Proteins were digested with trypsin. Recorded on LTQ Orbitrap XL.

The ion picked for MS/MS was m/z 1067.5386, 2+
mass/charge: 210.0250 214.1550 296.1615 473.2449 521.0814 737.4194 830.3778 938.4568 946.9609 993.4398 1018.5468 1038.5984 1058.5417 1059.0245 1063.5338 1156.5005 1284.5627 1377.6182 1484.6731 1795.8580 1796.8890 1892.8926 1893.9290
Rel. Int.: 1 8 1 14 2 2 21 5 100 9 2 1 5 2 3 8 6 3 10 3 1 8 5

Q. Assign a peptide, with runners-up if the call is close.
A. QLPPTLSLQYYPMEPNSR
Confidence: 0.99
Not ruled out: none

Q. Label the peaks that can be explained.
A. 946.9609 (y16++), 830.3778 (y7), 473.2449 (y4), 1484.6731 (y12), 993.4398 (y8), 1892.8926 (y16), 1156.5005 (y9), 214.1550 (a2), 1284.5627 (y10), 938.4568 (y16-NH3++), 1795.8580 (y15), 1059.0245 (p-NH3++), 737.4194 (b7), 296.1615 (internal PPT)

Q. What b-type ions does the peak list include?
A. b7.

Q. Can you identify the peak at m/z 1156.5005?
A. That peak, m/z 1156.5005, is y9: the last 9 residues (YYPMEPNSR), charge 1+.

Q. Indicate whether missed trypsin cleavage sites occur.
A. The peptide contains none.